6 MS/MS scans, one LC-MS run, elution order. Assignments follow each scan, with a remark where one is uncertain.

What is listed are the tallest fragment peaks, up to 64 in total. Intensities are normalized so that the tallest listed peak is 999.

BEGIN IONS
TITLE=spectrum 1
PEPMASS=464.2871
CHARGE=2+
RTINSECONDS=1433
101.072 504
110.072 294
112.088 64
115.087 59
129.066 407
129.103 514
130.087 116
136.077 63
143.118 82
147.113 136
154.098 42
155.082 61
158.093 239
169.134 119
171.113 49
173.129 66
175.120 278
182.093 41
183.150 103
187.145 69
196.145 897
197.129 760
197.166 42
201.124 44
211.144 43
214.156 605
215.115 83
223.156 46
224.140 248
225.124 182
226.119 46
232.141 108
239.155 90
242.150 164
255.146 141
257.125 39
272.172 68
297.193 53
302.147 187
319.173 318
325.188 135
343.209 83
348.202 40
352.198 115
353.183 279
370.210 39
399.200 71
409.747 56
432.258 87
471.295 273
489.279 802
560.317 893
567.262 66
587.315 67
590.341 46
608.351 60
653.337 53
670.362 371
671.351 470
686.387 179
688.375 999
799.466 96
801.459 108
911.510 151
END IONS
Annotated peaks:
ion	m/z
immonium R-NH3	112.088
y1-NH3	158.093
y1	175.120
y2-NH3	255.146
y2	272.172
y5	587.315
y6	686.387
y7	799.466
Best candidate: KLVDTVPR
ID confidence: 0.90
Looks chimeric with: QIQAGLSGR, 2+, precursor 465.26. Ions: y2 232.141, b2 242.150, y3 319.173, b3 370.210, y4 432.258, y5 489.279, y6 560.317, y7 688.375, y8 801.459

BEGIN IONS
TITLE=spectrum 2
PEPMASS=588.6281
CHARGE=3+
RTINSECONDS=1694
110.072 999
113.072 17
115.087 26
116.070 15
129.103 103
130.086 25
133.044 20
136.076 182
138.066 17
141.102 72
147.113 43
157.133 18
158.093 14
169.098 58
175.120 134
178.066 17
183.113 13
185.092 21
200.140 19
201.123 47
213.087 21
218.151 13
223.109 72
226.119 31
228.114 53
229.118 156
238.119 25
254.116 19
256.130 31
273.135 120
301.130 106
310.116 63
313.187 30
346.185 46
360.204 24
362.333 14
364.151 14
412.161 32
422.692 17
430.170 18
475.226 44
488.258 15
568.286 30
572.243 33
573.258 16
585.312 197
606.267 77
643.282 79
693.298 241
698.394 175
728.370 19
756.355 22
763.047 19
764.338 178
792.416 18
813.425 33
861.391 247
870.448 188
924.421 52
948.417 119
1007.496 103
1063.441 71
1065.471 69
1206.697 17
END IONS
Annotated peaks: -
Best candidate: no confident match
Part of the spectrum fits: HYEAAALHGDIPQGQR, 3+, precursor 588.29. Ions: y1 175.120, b2 301.130, b3 430.170, y4 488.258, b5 572.243, y5 585.312, b6 643.282, y6 698.394, y7 813.425, y8 870.448, y9 1007.496, b10 1065.471

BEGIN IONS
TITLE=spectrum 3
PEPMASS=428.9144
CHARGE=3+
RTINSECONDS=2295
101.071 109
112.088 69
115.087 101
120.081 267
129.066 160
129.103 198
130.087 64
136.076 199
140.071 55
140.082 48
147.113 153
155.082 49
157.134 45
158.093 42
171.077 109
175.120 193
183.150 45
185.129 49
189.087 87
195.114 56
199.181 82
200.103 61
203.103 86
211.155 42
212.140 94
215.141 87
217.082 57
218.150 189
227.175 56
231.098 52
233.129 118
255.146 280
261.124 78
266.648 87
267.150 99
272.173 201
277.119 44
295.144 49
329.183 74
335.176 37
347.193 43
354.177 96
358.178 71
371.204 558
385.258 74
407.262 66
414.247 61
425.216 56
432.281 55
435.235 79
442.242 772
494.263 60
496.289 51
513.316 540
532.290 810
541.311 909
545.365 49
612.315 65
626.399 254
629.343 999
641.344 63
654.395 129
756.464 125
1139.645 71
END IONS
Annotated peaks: -
Best candidate: no peptide assigned

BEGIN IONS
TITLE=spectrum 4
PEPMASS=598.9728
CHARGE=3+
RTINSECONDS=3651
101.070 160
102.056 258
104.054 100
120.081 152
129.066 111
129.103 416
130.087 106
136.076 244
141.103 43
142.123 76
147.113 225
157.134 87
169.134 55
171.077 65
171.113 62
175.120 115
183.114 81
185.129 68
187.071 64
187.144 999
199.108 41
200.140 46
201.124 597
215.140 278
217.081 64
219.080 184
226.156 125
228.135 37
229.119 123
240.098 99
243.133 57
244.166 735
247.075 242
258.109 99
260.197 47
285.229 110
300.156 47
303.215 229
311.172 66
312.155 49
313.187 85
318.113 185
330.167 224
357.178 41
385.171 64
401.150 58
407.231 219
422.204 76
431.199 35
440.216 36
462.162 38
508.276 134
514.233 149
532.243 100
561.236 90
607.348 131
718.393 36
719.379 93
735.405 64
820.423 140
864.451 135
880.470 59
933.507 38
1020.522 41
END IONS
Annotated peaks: -
Best candidate: not identified

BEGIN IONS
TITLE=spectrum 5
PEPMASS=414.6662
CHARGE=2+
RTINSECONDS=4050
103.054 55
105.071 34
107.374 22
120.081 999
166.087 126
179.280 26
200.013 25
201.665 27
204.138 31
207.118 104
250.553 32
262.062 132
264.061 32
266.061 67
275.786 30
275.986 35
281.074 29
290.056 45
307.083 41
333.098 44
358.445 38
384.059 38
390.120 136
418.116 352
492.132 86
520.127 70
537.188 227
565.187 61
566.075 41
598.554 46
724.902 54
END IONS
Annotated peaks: -
Best candidate: no peptide assigned

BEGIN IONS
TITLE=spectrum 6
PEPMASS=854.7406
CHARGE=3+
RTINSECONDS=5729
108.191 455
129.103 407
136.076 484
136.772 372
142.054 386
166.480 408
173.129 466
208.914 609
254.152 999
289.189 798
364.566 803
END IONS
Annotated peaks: -
Best candidate: unassigned

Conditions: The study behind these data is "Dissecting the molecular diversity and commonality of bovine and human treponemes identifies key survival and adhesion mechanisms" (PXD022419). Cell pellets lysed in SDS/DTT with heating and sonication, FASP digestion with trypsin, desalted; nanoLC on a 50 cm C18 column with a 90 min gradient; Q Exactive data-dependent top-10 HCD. Digested with trypsin. Analysis was carried out on Q Exactive.